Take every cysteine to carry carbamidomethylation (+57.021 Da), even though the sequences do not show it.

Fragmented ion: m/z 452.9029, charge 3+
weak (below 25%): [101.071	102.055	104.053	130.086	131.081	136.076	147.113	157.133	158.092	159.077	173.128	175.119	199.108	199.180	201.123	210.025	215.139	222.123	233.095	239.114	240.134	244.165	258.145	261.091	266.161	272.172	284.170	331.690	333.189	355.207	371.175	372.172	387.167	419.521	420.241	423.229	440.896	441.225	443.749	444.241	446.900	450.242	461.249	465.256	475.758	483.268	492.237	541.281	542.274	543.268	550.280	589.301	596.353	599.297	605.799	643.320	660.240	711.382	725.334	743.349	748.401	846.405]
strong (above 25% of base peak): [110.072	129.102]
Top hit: EKMEKDIQAHK 99%
Mods: none
Chemical formula: C57H97N17O19S
Precursor error: +0.1 ppm
Cleavages seen: 8 of 10
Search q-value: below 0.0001
Precursor neutral mass: 1355.687 Da
Assignments:
  101.071 Q immonium
  102.055 a1
  104.053 M immonium
  110.072 H immonium
  129.102 y1-H2O
  130.086 y1-NH3
  147.113 y1
  240.134 b2-H2O
  258.145 b2
  266.161 y2-H2O
  284.170 y2
  355.207 y3
  371.175 b3-H2O
  372.172 b6-H2O 2+
  420.241 y7 2+
  446.900 prec-H2O 3+
  465.256 y4-H2O
  475.758 y8-H2O 2+
  483.268 y4
  541.281 y9-H2O 2+
  550.280 y9 2+
  596.353 y5
  605.799 b10 2+
  711.382 y6
  743.349 b6-H2O

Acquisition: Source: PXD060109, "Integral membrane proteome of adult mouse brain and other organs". The specimen is from Mus musculus. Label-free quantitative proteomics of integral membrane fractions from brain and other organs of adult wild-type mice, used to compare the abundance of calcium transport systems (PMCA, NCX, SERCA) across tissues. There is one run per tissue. Conditions of this sample: genotype: wild type; material: forebrain; extract: integral membrane fraction (carbonate-extracted); time: adult. The proteins had been digested by trypsin.